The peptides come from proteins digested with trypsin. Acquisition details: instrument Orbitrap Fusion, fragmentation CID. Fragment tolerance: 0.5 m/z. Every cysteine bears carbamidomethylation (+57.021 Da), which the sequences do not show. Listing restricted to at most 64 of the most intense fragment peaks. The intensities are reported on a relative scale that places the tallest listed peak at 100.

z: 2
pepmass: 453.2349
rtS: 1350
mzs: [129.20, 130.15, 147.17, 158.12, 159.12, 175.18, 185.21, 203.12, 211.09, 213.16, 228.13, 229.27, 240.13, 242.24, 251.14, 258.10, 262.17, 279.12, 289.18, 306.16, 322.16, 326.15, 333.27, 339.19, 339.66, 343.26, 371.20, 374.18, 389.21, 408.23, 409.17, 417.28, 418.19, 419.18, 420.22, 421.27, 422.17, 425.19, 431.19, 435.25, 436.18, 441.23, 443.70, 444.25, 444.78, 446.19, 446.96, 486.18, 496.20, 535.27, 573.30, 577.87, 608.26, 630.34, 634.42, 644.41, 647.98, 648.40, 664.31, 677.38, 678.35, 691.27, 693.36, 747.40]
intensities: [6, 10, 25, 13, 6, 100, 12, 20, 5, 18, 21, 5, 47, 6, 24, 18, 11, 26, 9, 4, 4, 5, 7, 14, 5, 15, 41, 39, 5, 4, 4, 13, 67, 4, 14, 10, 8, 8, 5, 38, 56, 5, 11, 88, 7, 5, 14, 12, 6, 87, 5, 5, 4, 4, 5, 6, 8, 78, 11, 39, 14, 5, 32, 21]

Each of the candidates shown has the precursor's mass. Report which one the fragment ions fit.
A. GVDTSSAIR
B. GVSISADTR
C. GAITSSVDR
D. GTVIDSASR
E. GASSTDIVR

D
A count of matched b and y ions gives 4 for A, 4 for B, 7 for C, 16 for D and 4 for E.

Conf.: 99%
Identified fragments:
175.18	y1
444.25	parent-18^2
535.27	y5
648.40	y6
240.13	b3-18
371.20	b4
374.18	y7^2
747.40	y7
258.10	b3
343.26	a4
420.22	y4
158.12	y1-17
486.18	b5
262.17	y2
333.27	y3
644.41	b7
159.12	b2
573.30	b6
630.34	y6-18